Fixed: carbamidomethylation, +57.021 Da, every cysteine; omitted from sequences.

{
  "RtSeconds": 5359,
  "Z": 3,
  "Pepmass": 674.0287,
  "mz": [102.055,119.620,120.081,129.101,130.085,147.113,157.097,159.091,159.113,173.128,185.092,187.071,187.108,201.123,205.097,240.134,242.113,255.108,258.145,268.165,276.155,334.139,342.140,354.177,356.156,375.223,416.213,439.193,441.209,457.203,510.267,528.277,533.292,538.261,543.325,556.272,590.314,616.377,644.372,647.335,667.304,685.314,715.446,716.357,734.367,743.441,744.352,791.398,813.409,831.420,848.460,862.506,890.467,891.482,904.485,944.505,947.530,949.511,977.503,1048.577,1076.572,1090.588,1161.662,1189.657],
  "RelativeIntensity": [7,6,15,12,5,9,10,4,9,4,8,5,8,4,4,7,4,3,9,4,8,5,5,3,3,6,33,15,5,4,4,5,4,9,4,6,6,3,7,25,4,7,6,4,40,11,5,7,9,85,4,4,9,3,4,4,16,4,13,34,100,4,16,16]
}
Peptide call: VSVTRTVFGELPSGGGTVEK
Estimated confidence: 99%
Close rivals: n/a
Elemental formula: C88H146N24O30
Calculated monoisotopic mass: 2019.0637 Da
Bonds covered: 14 of 19
Protein: Galactose mutarotase (Galm, Q8K157)
Protein positions: 2-21
Species: Mus musculus
Measured neutral mass: 2019.064 Da
Residues the ladder does not order: V1-S2, V3-R5, F8-G9, G16-T17
Fragment annotation:
102.055,imm E
120.081,imm F
129.101,y1-H2O+
130.085,y1-NH3+
147.113,y1+
157.097,int PS-CO
159.113,a2+
173.128,int VT-CO
185.092,int PS
187.071,int GE
187.108,b2+
201.123,int VT
205.097,int FG
242.113,int PSG
258.145,y2-H2O+
268.165,b3-H2O+
276.155,y2+
334.139,int FGE
356.156,int PSGGG
375.223,y3+
416.213,y9++
457.203,int PSGGGT
528.277,y11-H2O++
533.292,y5+
543.325,b5+
590.314,y6+
616.377,a6+
644.372,b6+
647.335,y7+
715.446,a7+
716.357,y8-H2O+
734.367,y8+
743.441,b7+
813.409,y9-H2O+
831.420,y9+
944.505,y10+
947.530,b9+
1048.577,a10+
1076.572,b10+
1161.662,a11+
1189.657,b11+

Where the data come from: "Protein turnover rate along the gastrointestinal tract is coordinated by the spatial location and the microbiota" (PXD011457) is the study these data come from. Sampled organism(s): Mus musculus. Sample details: fraction: SAX fraction pH 11. Protease used: trypsin. Ion dissociation was performed by HCD.